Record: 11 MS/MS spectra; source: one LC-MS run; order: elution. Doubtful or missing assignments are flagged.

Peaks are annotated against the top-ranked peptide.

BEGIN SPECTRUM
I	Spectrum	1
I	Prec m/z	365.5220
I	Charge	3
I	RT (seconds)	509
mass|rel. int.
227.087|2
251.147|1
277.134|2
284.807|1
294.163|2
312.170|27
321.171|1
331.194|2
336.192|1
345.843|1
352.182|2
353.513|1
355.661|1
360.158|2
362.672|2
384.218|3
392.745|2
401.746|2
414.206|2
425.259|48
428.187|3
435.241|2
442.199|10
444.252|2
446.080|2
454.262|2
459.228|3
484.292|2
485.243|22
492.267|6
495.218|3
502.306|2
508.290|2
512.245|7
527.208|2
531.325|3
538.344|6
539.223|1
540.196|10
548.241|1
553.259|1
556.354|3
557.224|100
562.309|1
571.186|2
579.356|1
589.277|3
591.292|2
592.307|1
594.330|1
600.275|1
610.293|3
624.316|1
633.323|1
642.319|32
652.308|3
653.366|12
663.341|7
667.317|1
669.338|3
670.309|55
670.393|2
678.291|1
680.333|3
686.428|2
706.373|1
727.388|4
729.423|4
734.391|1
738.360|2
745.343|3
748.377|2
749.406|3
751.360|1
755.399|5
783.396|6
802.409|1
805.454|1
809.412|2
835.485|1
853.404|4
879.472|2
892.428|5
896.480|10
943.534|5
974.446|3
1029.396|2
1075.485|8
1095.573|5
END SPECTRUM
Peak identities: no ion series assigned
Possible peptides: no peptide assigned

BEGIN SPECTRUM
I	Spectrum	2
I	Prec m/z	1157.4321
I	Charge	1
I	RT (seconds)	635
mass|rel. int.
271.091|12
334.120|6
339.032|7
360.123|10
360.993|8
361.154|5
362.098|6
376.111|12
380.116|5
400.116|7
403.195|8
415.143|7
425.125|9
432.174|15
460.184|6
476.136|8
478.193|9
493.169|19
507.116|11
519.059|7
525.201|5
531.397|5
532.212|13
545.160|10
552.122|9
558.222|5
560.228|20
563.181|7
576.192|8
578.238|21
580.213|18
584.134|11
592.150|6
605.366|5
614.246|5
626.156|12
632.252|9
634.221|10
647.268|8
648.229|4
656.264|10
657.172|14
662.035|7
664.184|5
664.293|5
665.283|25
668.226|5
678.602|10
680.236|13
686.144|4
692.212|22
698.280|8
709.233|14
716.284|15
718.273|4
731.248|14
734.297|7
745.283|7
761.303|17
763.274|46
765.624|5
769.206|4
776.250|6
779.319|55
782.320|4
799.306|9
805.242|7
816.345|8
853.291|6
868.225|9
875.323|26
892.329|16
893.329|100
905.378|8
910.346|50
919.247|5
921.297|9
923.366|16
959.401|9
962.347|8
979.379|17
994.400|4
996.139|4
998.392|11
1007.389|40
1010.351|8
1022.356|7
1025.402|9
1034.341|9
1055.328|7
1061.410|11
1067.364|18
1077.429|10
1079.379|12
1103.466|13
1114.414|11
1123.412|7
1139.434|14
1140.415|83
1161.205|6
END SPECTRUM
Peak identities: y4 at 493.169; y5 +S at 580.213; y6 +E at 709.233; y9 +TEA at 1010.351; b5 at 578.238; b6 +S at 665.283; b7 +N at 779.319; b8 +M at 910.346; y5-NH3 at 563.181; y6-NH3 at 692.212; y7-NH3 at 763.274; b5-H2O at 560.228; b6-H2O at 647.268; b7-H2O at 761.303; b8-H2O at 892.329; b8-NH3 at 893.329; b9-NH3 at 1007.389; p-H2O at 1139.434; p-NH3 at 1140.415
Possible peptides:
* FTEAESNMND (strong, 95%)
Mods: none | Theoretical neutral mass: 1156.4343 Da | Precursor error: -8.2 ppm

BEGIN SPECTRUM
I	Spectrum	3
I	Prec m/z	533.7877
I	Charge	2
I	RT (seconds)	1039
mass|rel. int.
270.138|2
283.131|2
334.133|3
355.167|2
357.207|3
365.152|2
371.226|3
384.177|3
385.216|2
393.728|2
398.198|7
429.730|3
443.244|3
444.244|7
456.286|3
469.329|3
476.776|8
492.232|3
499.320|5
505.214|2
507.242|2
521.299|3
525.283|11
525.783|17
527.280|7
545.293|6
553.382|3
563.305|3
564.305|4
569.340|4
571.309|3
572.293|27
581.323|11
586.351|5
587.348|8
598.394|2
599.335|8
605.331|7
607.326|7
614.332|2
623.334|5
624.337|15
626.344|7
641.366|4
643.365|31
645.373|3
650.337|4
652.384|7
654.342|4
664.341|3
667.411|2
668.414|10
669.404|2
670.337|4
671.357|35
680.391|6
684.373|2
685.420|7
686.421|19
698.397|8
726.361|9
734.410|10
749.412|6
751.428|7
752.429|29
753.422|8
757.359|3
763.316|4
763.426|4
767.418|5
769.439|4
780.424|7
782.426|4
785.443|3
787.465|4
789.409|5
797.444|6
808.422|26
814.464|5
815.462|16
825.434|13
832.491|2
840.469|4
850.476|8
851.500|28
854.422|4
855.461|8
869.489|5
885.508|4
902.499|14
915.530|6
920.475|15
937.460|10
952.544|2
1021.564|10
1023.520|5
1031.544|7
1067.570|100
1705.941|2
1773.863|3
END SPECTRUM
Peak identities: no ion series assigned
Possible peptides: unidentified
Seems to contain ions of: DTVKKIESF [z=2] - b4 at 444.244; y5 at 623.334; b6 at 685.420; y6 at 751.428; b7 at 814.464

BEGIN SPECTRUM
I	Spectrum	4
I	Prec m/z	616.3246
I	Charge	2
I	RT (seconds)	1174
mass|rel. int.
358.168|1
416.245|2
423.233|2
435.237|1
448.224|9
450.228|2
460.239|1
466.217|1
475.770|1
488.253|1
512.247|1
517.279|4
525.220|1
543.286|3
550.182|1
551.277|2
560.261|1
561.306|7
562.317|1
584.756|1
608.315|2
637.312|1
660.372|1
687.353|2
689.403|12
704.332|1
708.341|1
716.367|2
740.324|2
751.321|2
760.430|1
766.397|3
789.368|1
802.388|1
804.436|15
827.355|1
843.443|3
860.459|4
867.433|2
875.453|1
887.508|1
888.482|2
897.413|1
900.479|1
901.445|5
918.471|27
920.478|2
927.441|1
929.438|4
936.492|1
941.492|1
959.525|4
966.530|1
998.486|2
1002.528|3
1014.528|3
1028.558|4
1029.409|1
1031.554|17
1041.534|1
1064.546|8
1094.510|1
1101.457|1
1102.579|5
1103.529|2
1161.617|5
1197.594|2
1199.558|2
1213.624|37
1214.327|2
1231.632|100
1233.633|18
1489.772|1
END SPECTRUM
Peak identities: no ion series assigned
Possible peptides: none found

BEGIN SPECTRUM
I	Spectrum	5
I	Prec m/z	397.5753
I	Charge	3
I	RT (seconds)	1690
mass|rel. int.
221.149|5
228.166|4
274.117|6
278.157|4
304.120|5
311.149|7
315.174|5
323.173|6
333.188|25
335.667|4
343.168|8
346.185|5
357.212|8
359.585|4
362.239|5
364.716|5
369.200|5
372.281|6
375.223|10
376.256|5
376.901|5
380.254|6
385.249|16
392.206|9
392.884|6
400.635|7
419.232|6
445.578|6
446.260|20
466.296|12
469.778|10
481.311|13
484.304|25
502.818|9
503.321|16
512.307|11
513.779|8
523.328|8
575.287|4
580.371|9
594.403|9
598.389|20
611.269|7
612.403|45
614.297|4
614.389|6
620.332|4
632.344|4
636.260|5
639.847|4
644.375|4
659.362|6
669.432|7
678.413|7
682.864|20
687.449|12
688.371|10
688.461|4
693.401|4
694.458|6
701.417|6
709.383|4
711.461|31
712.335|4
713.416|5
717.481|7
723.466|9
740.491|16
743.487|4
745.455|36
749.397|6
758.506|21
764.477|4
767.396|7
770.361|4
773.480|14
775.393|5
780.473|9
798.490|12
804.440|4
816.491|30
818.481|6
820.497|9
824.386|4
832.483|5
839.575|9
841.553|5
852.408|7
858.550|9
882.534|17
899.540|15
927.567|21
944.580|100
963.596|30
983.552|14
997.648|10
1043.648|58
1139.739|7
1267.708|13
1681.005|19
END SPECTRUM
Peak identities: y2 +KW at 333.188; y5 +KLL at 687.449; y6 +E at 816.491; y7 +K at 944.580; y8 +V at 1043.648; b6 at 745.455; b7 +L at 858.550; y2-H2O at 315.174; y6-H2O at 798.490; y7-NH3 at 927.567; b6-NH3^2 at 364.716; VKE internal at 357.212; EKLL internal at 484.304; y5 M+1 at 688.461
Possible peptides:
* FVKEKLLKW (strong, 90%)
Mods: none | Theoretical neutral mass: 1189.7223 Da | Precursor error: -15.3 ppm

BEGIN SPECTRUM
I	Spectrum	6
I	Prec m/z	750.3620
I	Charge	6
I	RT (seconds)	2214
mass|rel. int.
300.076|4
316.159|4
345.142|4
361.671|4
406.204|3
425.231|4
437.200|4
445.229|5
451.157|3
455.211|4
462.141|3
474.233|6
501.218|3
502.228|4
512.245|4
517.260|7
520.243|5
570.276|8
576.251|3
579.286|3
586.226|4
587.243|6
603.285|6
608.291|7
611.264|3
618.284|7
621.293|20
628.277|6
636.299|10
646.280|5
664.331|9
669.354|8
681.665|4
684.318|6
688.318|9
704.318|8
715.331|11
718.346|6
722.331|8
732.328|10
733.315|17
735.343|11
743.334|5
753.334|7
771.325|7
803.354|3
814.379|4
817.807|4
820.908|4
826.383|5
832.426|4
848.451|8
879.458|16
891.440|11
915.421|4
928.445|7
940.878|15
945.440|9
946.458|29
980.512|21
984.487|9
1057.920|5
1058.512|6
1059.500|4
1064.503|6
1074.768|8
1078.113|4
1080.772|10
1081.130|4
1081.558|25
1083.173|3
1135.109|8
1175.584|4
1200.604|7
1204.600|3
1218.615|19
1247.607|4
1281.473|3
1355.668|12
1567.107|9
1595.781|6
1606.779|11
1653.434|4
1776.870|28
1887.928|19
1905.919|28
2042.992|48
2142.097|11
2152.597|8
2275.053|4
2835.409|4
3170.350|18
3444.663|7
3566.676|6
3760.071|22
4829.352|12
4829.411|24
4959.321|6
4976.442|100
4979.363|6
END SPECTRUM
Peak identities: no ion series assigned
Possible peptides: no peptide assigned

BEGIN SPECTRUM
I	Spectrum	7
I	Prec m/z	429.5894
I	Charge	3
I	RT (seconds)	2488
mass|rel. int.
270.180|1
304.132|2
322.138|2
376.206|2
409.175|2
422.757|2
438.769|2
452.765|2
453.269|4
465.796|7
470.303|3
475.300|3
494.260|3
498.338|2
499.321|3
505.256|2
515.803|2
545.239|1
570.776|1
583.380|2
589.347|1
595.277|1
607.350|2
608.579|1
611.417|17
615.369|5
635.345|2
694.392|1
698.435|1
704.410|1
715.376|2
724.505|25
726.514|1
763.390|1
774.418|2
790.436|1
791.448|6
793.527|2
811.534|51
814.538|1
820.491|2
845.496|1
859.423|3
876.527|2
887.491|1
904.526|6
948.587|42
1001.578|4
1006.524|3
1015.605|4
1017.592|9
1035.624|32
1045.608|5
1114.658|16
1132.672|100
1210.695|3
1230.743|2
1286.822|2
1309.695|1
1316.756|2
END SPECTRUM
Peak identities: y4 at 498.338; y5 +L at 611.417; y6 +L at 724.505; y7 +S at 811.534; y8 +H at 948.587; y9 +S at 1035.624; y10 +P at 1132.672; y11^2 +P at 615.369; y7-H2O at 793.527; y8-H2O^2 at 465.796; y10-H2O at 1114.658; b6-H2O at 545.239; PSHS internal at 409.175; SLLR internal at 470.303; PSHSLL internal at 635.345
Possible peptides:
* GPPSHSLLRLPL (very strong, 99%)
Mods: none | Theoretical neutral mass: 1285.7507 Da | Precursor error: -3.3 ppm

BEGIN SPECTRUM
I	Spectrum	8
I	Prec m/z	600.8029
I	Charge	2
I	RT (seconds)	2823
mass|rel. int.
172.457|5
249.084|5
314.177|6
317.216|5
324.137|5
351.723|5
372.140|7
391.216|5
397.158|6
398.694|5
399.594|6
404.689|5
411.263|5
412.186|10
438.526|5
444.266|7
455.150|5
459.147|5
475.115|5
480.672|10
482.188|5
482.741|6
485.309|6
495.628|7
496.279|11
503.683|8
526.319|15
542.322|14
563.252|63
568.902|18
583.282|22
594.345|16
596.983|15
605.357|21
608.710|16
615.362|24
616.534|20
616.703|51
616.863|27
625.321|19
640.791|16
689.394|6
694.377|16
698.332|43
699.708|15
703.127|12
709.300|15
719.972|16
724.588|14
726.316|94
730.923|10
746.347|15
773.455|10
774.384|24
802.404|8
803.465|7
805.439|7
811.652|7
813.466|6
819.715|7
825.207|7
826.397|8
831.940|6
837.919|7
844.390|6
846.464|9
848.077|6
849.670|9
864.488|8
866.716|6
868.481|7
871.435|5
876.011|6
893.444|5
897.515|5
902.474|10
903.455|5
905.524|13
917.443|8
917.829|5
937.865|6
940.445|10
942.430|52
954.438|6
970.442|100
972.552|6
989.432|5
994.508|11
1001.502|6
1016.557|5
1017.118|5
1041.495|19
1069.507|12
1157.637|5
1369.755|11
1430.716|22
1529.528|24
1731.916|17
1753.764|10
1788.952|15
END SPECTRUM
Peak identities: no ion series assigned
Possible peptides: not identified

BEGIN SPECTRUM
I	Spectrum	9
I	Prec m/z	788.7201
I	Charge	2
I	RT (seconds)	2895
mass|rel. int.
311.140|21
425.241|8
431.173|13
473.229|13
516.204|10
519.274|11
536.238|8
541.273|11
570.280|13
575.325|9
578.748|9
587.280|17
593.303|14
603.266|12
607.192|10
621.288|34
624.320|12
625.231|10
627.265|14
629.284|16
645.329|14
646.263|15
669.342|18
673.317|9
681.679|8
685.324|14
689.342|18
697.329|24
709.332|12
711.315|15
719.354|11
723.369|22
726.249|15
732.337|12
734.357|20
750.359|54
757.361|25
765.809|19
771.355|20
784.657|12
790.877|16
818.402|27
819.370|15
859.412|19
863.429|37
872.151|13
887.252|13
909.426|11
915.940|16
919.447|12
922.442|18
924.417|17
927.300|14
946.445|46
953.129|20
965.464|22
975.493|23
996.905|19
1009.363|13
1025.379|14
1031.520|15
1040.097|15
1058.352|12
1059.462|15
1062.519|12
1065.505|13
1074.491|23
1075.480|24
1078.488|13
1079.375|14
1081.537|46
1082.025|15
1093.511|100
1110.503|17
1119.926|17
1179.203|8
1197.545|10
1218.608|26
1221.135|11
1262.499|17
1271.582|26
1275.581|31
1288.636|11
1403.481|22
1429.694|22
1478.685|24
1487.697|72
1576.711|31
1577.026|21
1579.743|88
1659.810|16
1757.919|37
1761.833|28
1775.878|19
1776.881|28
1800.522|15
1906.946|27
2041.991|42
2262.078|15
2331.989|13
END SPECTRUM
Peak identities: no ion series assigned
Possible peptides: unassigned

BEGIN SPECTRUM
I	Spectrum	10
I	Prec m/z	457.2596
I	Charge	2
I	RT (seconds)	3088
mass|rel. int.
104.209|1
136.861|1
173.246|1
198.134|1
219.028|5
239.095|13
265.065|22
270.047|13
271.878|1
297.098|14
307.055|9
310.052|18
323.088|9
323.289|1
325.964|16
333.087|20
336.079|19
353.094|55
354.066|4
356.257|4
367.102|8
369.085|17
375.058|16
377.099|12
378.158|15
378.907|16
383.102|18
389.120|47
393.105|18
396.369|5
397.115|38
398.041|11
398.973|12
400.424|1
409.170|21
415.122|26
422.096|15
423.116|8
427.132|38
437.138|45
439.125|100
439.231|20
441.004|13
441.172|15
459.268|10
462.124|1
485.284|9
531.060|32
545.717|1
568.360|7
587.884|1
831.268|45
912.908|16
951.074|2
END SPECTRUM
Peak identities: no ion series assigned
Possible peptides: unassigned

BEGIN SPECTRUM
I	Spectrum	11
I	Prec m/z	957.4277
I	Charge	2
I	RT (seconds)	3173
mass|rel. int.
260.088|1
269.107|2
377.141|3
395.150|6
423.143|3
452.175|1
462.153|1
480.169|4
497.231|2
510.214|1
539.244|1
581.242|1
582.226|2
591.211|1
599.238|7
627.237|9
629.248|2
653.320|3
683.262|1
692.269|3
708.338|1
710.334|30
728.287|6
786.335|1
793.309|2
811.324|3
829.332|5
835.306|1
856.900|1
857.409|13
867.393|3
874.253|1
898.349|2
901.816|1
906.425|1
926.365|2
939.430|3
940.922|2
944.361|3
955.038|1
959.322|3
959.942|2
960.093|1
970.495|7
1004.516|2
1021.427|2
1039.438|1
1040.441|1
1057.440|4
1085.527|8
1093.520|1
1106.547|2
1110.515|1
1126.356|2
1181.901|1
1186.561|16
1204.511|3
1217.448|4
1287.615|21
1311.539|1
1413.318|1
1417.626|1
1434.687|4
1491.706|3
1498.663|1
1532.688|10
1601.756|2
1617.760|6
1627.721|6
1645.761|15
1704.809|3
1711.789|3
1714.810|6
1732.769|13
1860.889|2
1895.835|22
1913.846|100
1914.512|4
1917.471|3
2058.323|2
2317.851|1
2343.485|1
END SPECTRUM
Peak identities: y2 +SY at 269.107; y4 +DL at 497.231; y5 +R at 653.320; y6 +G at 710.334; y7 +F at 857.409; y8 +L at 970.495; y9 +D at 1085.527; y10 +T at 1186.561; y11 +T at 1287.615; y12 +F at 1434.687; y13 +G at 1491.706; y15 +GY at 1711.789; b3 +SDG at 260.088; b4 +Y at 423.143; b5 +G at 480.169; b6 +F at 627.237; b7 +T at 728.287; b8 +T at 829.332; b9 +D at 944.361; b10 +L at 1057.440; b11 +F at 1204.511; b13 +GR at 1417.626; b15 +DL at 1645.761; b16 +S at 1732.769; b5-H2O at 462.153; b8-H2O at 811.324; b9-H2O at 926.365; b10-H2O at 1039.438; b15-H2O at 1627.721; a4 at 395.150; a5 at 452.175; a6 at 599.238; a15 at 1617.760; p at 1913.846; b10-H2O M+1 at 1040.441
Possible peptides:
* SDGYGFTTDLFGRDLSY (very strong, 99%)
Mods: none | Theoretical neutral mass: 1912.8479 Da | Precursor error: -3.7 ppm

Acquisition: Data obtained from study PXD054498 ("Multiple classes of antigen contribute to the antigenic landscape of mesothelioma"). The sample derives from Homo sapiens. Pleural effusion cells lysed; HLA class I complexes immunoprecipitated with W6/32 on Protein A resin, eluted with 10% acetic acid, filtered through a 5 kDa cutoff; Evosep One Whisper 20 SPD, timsTOF Pro 2 DDA with iRT peptides. Experimental condition: material: pleural effusion cells; clinical group: epithelioid malignant pleural mesothelioma; extract: HLA class I peptides (W6/32 immunoprecipitation). Sample preparation did not include digestion with a protease. Spectra from Bruker Daltonics timsTOF series.